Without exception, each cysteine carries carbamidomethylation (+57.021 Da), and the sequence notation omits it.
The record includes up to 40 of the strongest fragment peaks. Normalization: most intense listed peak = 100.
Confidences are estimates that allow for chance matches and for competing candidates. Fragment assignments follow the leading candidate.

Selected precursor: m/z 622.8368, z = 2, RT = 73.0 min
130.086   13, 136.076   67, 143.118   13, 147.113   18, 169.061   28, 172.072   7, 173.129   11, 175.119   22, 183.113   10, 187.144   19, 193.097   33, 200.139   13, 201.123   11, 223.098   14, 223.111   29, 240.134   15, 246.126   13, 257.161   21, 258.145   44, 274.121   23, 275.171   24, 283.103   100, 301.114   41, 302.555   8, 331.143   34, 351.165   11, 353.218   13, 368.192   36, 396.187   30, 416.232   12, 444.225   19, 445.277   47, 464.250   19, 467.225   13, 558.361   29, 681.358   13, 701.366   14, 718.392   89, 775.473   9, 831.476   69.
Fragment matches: 147.113: y1, 275.171: y2, 445.277: y4, 558.361: y5, 718.392: y6, 831.476: y7, 301.114: b3, 130.086: y1-NH3, 257.161: y2-H2O, 258.145: y2-NH3, 701.366: y6-NH3, 169.061: b2-H2O, 283.103: b3-H2O, 396.187: b4-H2O, 172.072: internal-GN, 246.126: internal-LC-CO, 274.121: internal-LC, 331.143: internal-CLG, 444.225: internal-LCLG
Leading candidate: EGNLLCLGIQK
Conf.: 0.99
Could also be: n/a
Modified residues: only the fixed ones
Protein match: Aspartic proteinase-like protein 1 (KK1_038885, A0A151RBC0)
Location: 343-353
Protein's organism: Cajanus cajan
Measured neutral mass: 1243.659 Da
Residues whose order the peaks leave open: E1-N3, G8-I9

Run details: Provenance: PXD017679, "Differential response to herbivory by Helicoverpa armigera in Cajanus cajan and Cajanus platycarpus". Source organism: Cajanus cajan. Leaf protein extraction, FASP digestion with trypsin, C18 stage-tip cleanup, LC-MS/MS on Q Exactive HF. Sample conditions: material: leaf. Cleaved with trypsin. The peptides were measured on Q Exactive HF.